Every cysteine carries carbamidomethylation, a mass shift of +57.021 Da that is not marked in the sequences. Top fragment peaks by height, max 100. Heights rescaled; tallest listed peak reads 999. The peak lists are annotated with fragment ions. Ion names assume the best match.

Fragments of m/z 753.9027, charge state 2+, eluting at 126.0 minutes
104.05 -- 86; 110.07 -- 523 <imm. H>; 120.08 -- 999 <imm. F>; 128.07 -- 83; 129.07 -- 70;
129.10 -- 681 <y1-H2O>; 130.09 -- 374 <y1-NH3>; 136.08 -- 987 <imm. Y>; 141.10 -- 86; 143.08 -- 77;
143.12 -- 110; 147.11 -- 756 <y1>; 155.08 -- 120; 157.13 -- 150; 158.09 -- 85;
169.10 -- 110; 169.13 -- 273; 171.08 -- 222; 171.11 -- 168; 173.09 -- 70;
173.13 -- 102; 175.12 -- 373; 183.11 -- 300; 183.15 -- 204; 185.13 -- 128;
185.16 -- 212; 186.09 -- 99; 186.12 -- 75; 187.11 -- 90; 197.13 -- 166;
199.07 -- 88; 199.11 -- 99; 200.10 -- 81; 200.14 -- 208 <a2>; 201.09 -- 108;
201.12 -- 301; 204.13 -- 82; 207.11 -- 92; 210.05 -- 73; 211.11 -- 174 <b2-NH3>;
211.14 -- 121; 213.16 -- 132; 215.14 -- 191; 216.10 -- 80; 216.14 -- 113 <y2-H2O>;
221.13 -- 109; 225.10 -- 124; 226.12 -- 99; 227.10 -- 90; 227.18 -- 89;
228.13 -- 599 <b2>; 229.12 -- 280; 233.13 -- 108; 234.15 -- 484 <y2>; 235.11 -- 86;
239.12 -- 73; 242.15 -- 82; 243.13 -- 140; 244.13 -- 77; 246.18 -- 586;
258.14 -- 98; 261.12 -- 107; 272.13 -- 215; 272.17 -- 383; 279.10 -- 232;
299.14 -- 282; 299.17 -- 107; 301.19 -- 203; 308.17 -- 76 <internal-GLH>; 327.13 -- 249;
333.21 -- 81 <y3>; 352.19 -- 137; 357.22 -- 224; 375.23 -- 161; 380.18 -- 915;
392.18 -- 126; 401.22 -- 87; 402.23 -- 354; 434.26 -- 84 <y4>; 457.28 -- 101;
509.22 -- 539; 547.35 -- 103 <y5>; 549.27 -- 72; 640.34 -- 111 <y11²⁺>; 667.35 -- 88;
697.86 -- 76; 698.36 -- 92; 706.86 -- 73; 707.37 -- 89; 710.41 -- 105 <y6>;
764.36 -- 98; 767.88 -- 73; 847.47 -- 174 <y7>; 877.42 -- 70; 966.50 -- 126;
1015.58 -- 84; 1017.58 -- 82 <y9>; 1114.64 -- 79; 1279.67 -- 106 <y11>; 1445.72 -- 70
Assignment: LNFDGLHYLTVSK [high, 99%]
Mods: none; Molecular formula: C70H107N17O20; Error: +2.0 ppm; Matched intensity: 35%; Bonds covered: 9 of 12; Taxon: Caenorhabditis elegans; Precursor neutral mass: 1505.791 Da; Order not shown by the fragments: L1-N2, F3-D4, G5-L6

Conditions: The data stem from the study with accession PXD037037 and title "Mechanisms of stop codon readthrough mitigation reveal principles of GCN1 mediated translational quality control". Species listed for the study: Caenorhabditis elegans and Homo sapiens. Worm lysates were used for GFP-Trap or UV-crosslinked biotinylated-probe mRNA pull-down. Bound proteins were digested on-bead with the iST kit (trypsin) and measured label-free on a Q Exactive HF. Digestion of the proteins employed trypsin. Mass spectrometer: Q Exactive HF. Fragmentation method: HCD.